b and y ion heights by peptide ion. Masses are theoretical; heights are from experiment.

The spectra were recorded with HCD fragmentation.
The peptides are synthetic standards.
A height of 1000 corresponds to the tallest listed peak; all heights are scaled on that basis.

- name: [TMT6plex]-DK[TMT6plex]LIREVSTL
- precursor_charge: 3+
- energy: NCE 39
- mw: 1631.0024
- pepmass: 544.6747
mz:132.102 int:684 = y1
mz:233.150 int:684 = y2
mz:320.182 int:53 = y3
mz:345.197 int:816 = b1
mz:351.731 int:421 = b2^2
mz:408.273 int:947 = b3^2
mz:464.815 int:1000 = b4^2
mz:542.866 int:132 = b5^2
mz:607.387 int:211 = b6^2
mz:644.414 int:658 = y9^2
mz:656.921 int:105 = b7^2
mz:700.437 int:184 = b8^2
mz:704.394 int:105 = y6
mz:750.961 int:53 = b9^2
mz:817.478 int:105 = y7
mz:930.562 int:132 = y8

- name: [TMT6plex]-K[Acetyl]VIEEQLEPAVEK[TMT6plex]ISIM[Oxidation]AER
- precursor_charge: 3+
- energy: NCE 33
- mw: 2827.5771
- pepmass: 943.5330
mz:175.119 int:490 = y1
mz:304.162 int:40 = y2
mz:306.718 int:40 = b3^2
mz:371.239 int:110 = b4^2
mz:375.199 int:60 = y3
mz:400.276 int:780 = b1
mz:435.760 int:230 = b5^2
mz:499.344 int:520 = b2
mz:499.790 int:230 = b6^2
mz:522.234 int:60 = y4
mz:556.332 int:120 = b7^2
mz:596.850 int:240 = y8^2
mz:612.428 int:430 = b3
mz:620.853 int:60 = b8^2
mz:635.318 int:30 = y5
mz:661.371 int:80 = y9^2
mz:710.905 int:90 = y10^2
mz:722.350 int:140 = y6
mz:741.471 int:440 = b4
mz:794.950 int:1000 = y12^2
mz:835.434 int:60 = y7
mz:859.471 int:150 = y13^2
mz:870.513 int:440 = b5
mz:916.013 int:130 = y14^2
mz:980.043 int:100 = y15^2
mz:997.582 int:200 = b13^2
mz:998.572 int:650 = b6
mz:1044.564 int:140 = y16^2
mz:1054.124 int:160 = b14^2
mz:1097.640 int:60 = b15^2
mz:1109.085 int:70 = y17^2
mz:1111.656 int:240 = b7
mz:1165.627 int:160 = y18^2
mz:1192.692 int:40 = y8
mz:1215.162 int:110 = y19^2
mz:1240.699 int:560 = b8
mz:1321.735 int:40 = y9
mz:1327.740 int:100 = b19^2
mz:1337.751 int:270 = b9
mz:1588.893 int:120 = y12

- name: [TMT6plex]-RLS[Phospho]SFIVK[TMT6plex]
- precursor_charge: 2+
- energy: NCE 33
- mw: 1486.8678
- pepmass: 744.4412
mz:376.276 int:1000 = y1
mz:386.271 int:540 = b1
mz:475.344 int:370 = y2
mz:499.355 int:120 = b2
mz:588.428 int:190 = y3
mz:822.529 int:360 = y5
mz:1013.538 int:70 = b6

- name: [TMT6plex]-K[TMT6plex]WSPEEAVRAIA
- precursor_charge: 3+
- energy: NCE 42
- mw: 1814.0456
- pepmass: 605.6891
mz:203.139 int:90 = y2
mz:294.218 int:560 = b1^2
mz:387.257 int:330 = b2^2
mz:430.773 int:700 = b3^2
mz:478.264 int:30 = y9^2
mz:479.300 int:30 = b4^2
mz:529.346 int:160 = y5
mz:543.821 int:550 = b5^2
mz:587.428 int:260 = b1
mz:600.383 int:380 = y6
mz:608.342 int:1000 = b6^2
mz:643.861 int:790 = b7^2
mz:693.395 int:220 = b8^2
mz:729.425 int:330 = y7
mz:771.446 int:60 = b9^2
mz:858.468 int:180 = y8
mz:860.539 int:50 = b3
mz:955.521 int:470 = y9
mz:1042.553 int:160 = y10
mz:1228.632 int:170 = y11

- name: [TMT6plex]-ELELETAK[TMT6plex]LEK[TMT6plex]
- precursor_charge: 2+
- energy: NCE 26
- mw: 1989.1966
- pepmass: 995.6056
mz:359.213 int:210 = b1
mz:376.276 int:1000 = y1
mz:505.318 int:330 = y2
mz:574.376 int:380 = y6^2
mz:601.339 int:360 = b3
mz:618.402 int:320 = y3
mz:695.440 int:580 = y8^2
mz:714.424 int:400 = b4
mz:759.961 int:210 = y9^2
mz:807.971 int:460 = b10^2
mz:816.503 int:510 = y10^2
mz:843.466 int:640 = b5
mz:944.514 int:450 = b6
mz:975.660 int:260 = y4
mz:1147.745 int:610 = y6
mz:1276.788 int:420 = y7
mz:1372.809 int:260 = b8
mz:1389.872 int:380 = y8
mz:1614.935 int:400 = b10